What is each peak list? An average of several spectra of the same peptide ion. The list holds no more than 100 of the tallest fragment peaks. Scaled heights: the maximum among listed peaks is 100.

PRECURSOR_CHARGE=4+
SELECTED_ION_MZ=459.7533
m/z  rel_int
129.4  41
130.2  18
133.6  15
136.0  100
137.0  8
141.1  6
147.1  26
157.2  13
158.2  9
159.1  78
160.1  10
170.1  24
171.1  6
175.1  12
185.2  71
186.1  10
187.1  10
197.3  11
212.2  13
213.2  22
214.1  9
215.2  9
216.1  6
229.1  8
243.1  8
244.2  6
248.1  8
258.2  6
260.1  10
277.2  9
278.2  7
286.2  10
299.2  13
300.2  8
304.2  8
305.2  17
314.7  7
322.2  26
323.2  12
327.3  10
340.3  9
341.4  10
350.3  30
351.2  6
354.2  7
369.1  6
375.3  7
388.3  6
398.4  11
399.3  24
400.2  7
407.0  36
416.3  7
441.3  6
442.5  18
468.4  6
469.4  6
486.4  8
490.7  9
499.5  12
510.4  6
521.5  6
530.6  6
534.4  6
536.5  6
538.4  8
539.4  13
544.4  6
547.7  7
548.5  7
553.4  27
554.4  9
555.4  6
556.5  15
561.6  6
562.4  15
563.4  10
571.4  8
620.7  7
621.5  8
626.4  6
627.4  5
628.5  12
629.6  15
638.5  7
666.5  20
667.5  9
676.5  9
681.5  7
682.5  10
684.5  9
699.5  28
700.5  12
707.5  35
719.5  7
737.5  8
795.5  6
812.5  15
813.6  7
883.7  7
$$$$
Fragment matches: 147.1 = y1, 486.4 = y4, 699.5 = y6, 407.0 = y7++, 883.7 = y8, 442.5 = y8++, 499.5 = y9++, 556.5 = y10++, 719.5 = y12++, 213.2 = b2, 399.3 = b3, 258.2 = y2-NH3, 681.5 = y6-H2O, 544.4 = b4-H2O, 707.5 = b5-H2O, 185.2 = a2, 534.4 = a4, 812.5 = y7 or y13++, 136.0 = imm(Y), 159.1 = imm(W), 400.2 = b3 isotope, 700.5 = y6 isotope
Peptide: LVWYYNNALGRPNKK
Probability correct: 99%
Chemical formula: C86H130N24O21
Intensity explained: 41%

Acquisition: Species: Zea mays. Tandem mass spectra were obtained by HCD. Fragment tolerance: 0.5 m/z.